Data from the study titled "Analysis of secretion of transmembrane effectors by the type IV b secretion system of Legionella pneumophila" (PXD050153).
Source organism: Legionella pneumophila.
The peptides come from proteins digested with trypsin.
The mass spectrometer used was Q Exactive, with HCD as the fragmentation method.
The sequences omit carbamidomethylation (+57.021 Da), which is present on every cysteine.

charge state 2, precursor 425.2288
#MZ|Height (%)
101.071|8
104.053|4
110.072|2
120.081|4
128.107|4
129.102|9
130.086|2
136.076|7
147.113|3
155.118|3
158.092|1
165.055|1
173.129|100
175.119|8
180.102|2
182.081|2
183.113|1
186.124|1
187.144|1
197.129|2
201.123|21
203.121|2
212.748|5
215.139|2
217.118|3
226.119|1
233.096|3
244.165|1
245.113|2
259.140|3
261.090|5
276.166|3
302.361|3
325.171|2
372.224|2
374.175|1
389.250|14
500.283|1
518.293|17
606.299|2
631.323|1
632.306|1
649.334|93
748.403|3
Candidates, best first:
* TVMELTR (99%)
PTMs: none
Molecular formula: C35H64N10O12S
Calculated mass: 848.4426 Da
Error: +0.5 ppm
Matched intensity: 81%
Backbone bonds with an ion: 6 of 6
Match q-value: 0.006
Residues whose order the peaks leave open: none
Ions assigned:
immonium M	104.053
y1-17	158.092
a2	173.129
y1	175.119
b2-18	183.113
int LT-28	187.144
int LT-18	197.129
b2	201.123
int LT	215.139
int ME-28	233.096
y2-17	259.140
int ME	261.090
y2	276.166
y5(2+)	325.171
y3-17	372.224
int MEL	374.175
y3	389.250
y4-18	500.283
y4	518.293
y5-18	631.323
y5-17	632.306
y5	649.334
y6	748.403